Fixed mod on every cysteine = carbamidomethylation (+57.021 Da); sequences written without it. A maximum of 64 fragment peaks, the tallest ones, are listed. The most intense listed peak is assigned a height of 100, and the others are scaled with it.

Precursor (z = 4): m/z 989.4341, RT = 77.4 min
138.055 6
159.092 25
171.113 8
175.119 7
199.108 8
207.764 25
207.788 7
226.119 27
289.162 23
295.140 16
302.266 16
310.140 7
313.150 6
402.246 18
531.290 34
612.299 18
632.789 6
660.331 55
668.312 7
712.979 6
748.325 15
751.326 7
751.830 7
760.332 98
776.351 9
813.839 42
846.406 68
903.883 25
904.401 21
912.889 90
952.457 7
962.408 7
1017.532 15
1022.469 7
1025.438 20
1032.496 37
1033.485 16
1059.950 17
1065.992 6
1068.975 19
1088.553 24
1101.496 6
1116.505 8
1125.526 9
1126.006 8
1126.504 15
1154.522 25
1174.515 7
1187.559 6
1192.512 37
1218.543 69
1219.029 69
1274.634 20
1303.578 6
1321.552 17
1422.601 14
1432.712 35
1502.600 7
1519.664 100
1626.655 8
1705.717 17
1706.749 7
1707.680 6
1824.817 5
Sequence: KEGSDRQWNYACMPTPQSLGEPTECWWEEINR
Certainty: 99%
Alternatives: -
Modifications: only the fixed ones
Molecular formula: C170H248N48O56S3
Monoisotopic mass: 3953.7196 Da
Error: -3.1 ppm
Intensity explained: 74%
Cleavages seen: 21 of 31
Source protein: Dermatopontin (DPT, Q07507)
Species: Homo sapiens
Fragment assignments: 159.092: imm. W, 171.113: internal-LG, 175.119: y_1+, 199.108: internal-PT, 226.119: internal-PQ, 289.162: y_2+, 295.140: internal-PQS-H2O, 313.150: internal-PQS, 402.246: y_3+, 531.290: y_4+, 612.299: internal-PQSLGE, 632.789: b_10++, 660.331: y_5+, 668.312: b_11++, 712.979: b_18+++, 748.325: b_12++, 751.326: y_11-H2O++, 751.830: y_11-NH3++, 760.332: y_11++, 813.839: b_13++, 846.406: y_6+, 903.883: b_15-H2O++, 912.889: b_15++, 1025.438: b_17++, 1032.496: y_7+, 1059.950: b_18-H2O++, 1065.992: y_17++, 1068.975: b_18++, 1101.496: b_9+, 1116.505: y_18++, 1125.526: b_19++, 1174.515: y_8-H2O+, 1192.512: y_8+, 1218.543: b_21++, 1303.578: y_9-H2O+, 1321.552: y_9+, 1422.601: y_10+, 1519.664: y_11+, 1626.655: b_13+, 1705.717: y_13+, 1824.817: b_30-H2O++

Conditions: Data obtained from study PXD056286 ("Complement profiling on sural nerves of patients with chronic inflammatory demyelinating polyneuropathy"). Sample: Homo sapiens. The proteins were cleaved with trypsin. Fragmentation was carried out by HCD, with Q Exactive HF as the instrument.